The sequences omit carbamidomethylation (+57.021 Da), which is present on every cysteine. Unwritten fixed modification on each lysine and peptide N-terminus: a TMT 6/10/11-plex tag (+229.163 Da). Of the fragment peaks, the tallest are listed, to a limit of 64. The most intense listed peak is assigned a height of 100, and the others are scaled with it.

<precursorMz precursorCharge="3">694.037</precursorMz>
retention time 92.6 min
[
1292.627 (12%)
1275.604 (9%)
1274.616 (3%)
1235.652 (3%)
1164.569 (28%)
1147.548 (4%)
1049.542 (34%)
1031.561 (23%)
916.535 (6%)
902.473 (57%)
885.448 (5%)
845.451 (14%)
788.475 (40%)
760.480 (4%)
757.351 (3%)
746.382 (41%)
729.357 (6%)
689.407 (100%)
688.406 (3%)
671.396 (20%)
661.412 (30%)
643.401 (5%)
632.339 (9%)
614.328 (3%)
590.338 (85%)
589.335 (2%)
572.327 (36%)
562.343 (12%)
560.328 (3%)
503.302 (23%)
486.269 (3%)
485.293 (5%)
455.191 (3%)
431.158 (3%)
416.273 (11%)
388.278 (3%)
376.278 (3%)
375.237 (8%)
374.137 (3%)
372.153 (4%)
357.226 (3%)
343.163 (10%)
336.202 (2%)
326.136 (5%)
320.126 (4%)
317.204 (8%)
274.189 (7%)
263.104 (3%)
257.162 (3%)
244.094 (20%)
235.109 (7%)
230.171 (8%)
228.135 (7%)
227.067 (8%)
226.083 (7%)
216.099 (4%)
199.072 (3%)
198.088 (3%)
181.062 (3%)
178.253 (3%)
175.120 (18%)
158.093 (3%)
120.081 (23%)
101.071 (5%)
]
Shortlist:
#1 SVSSVVQDFGVNEQTVR, probability 0.99
Modifications: only the fixed ones; Molecular formula: C86[13C]4H147N24[15N]O31; Intensity explained: 93%
Fragment annotation: 101.071 imm. Q | 120.081 imm. F | 158.093 y1-NH3 | 175.120 y1 | 216.099 internal QD-CO | 228.135 internal VQ | 230.171 whole tag | 235.109 internal DF-CO | 244.094 internal QD | 257.162 y2-NH3 | 263.104 internal DF | 274.189 y2 | 317.204 b1 | 320.126 internal DFG | 343.163 internal VQD | 357.226 y3-H2O | 372.153 internal NEQ | 375.237 y3 | 388.278 a2 | 416.273 b2 | 485.293 b3-H2O | 486.269 y4-NH3 | 503.302 b3 | 562.343 a4 | 572.327 b4-H2O | 590.338 b4 | 614.328 y5-H2O | 632.339 y5 | 661.412 a5 | 671.396 b5-H2O | 689.407 b5 | 729.357 y6-NH3 | 746.382 y6 | 760.480 a6 | 788.475 b6 | 845.451 y7 | 885.448 y8-NH3 | 902.473 y8 | 916.535 b7 | 1031.561 b8 | 1049.542 y9 | 1147.548 y10-NH3 | 1164.569 y10 | 1235.652 b10 | 1274.616 y11-H2O | 1275.604 y11-NH3 | 1292.627 y11

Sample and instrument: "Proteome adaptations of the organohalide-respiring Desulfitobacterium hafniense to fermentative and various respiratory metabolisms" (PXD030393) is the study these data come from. The sample under study is from Desulfitobacterium hafniense DCB-2. Sample conditions: strain: DCB-2; material: cells; extract: OFF-Gel peptide fraction; fraction: 02. enzyme=trypsin. Instrument = Orbitrap Fusion Lumos; fragmentation = HCD.